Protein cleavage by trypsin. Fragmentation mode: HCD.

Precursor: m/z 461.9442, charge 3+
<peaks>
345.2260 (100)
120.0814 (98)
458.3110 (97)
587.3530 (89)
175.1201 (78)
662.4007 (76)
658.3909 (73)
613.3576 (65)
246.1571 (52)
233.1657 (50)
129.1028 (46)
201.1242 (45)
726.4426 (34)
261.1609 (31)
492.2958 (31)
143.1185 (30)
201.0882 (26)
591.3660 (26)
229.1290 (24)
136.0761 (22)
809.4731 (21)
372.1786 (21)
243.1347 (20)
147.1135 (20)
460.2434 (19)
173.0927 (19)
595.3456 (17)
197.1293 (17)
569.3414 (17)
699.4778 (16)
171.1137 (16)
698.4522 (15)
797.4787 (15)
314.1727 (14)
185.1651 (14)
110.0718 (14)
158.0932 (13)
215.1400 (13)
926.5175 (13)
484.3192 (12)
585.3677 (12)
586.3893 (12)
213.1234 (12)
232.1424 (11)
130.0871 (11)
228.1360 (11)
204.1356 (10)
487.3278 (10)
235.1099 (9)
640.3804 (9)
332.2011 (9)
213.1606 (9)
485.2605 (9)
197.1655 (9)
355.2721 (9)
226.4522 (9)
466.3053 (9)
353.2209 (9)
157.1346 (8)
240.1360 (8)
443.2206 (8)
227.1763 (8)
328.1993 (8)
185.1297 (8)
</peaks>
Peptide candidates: {"KLLEEIAEIVAR": "confident"}
Molecular formula: C62H110N16O19
Theoretical neutral mass: 1382.8133 Da
Mass error: -1.8 ppm
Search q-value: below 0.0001
Measured neutral mass: 1382.811 Da
Order not fixed by the main ion series: K1-L3
Identified fragments:
<peaks>
345.2260 (100) y3
120.0814 (98) ?
458.3110 (97) y4
587.3530 (89) y5
175.1201 (78) y1
662.4007 (76) ?
658.3909 (73) y6
613.3576 (65) b5
246.1571 (52) y2
233.1657 (50) ?
129.1028 (46) ?
201.1242 (45) ?
726.4426 (34) b6
261.1609 (31) ?
492.2958 (31) ?
143.1185 (30) VA-CO internal
201.0882 (26) AE internal
591.3660 (26) ?
229.1290 (24) y2-NH3
136.0761 (22) ?
809.4731 (21) ?
372.1786 (21) LEE internal
243.1347 (20) LE internal
147.1135 (20) ?
460.2434 (19) ?
173.0927 (19) AE-CO internal
595.3456 (17) b5-H2O
197.1293 (17) ?
569.3414 (17) y5-H2O
699.4778 (16) ?
171.1137 (16) VA internal
698.4522 (15) a6
797.4787 (15) b7
314.1727 (14) EIA internal
185.1651 (14) IV-CO internal
110.0718 (14) ?
158.0932 (13) y1-NH3
215.1400 (13) LE-CO internal
926.5175 (13) b8
484.3192 (12) b4
585.3677 (12) ?
586.3893 (12) ?
213.1234 (12) ?
232.1424 (11) ?
130.0871 (11) ?
228.1360 (11) ?
204.1356 (10) ?
487.3278 (10) ?
235.1099 (9) ?
640.3804 (9) y6-H2O
332.2011 (9) ?
213.1606 (9) IV internal
485.2605 (9) LLEE internal
197.1655 (9) ?
355.2721 (9) b3
226.4522 (9) ?
466.3053 (9) b4-H2O
353.2209 (9) ?
157.1346 (8) IA-CO internal
240.1360 (8) ?
443.2206 (8) ?
227.1763 (8) LL internal
328.1993 (8) y3-NH3
185.1297 (8) IA internal
</peaks>